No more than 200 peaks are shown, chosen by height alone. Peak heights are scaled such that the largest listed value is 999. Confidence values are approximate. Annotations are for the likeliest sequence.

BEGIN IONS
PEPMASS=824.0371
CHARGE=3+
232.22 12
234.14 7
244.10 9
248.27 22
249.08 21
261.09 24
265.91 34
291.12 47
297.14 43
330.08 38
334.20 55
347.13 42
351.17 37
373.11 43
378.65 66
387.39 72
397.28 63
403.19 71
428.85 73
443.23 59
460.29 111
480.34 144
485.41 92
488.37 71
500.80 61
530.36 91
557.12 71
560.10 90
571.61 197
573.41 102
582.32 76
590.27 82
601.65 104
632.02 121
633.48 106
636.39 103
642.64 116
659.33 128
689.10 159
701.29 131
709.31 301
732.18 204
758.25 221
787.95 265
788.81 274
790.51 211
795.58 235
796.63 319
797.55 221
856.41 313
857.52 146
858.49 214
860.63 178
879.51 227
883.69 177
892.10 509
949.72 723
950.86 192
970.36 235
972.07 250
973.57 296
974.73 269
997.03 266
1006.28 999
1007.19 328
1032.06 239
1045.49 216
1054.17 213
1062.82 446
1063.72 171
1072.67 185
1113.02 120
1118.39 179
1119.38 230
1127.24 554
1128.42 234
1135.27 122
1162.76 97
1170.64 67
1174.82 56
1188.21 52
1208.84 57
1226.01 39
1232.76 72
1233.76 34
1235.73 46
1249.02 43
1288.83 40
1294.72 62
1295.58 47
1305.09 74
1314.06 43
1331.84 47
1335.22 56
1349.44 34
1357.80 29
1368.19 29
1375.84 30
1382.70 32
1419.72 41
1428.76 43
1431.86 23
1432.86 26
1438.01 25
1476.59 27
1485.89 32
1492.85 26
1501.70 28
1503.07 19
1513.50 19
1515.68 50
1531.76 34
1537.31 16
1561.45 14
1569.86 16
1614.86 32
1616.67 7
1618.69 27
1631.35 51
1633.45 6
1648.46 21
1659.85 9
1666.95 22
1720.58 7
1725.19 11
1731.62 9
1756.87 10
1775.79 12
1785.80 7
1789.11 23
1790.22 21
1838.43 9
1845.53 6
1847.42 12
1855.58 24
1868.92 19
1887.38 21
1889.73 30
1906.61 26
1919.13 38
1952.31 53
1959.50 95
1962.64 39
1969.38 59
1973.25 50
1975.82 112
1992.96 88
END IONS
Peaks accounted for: b3 = 347.13; y7^2 = 428.85; b4 = 460.29; y4 = 480.34; y8^2 = 485.41; b5 = 573.41; b10^2 = 601.65; y16^3 = 633.48; y6 = 709.31; y7 = 856.41; y7 iso1 = 857.52; y15^2 = 892.10; y16^2 = 949.72; y17-18^2 = 997.03; y17^2 = 1006.28; y18^2 = 1062.82; b9 = 1072.67; y19^2 = 1127.24; b13 = 1501.70; b14 = 1614.86
Best candidate: GC[Carbamidomethyl]EIIDIRDEEGNLM[Oxidation]NDFTGR
Est. probability: 0.99
Elemental formula: C100H160N30O39S2

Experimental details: The analysed material came from Arabidopsis thaliana. Proteolysis was carried out with trypsin. Analysis was carried out on LTQ Orbitrap Velos. Low-resolution MS/MS; allow 0.5 m/z on fragment masses.